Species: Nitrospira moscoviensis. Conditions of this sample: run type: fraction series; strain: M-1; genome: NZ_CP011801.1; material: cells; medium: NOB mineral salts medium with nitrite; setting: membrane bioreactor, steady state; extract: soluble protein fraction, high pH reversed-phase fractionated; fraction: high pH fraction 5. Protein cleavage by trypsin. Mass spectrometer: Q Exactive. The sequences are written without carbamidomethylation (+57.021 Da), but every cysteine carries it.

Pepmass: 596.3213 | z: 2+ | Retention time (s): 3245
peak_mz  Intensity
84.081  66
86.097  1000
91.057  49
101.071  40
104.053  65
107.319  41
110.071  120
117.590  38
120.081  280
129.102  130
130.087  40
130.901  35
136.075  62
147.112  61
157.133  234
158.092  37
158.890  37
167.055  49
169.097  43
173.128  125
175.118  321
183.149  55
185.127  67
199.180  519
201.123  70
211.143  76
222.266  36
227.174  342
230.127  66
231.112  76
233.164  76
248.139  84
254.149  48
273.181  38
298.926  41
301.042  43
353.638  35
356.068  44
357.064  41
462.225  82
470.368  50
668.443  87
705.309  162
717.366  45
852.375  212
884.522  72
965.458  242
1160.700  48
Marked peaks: 86.097 (L/I immonium), 120.081 (F immonium), 158.092 (y1-NH3), 175.118 (y1), 199.180 (a2), 227.174 (b2), 462.225 (y4), 705.309 (y6), 852.375 (y7), 965.458 (y8)
Peptide candidates:
  ILLFNESAER	near certain
Calculated mass: 1190.6295 Da
Precursor error: -1.2 ppm
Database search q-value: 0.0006
Source protein: histidine kinase (NITMOv2_3991, A0A0K2GHE1)
Measured neutral mass: 1190.628 Da
Order not shown by the fragments: N5-E6, S7-E9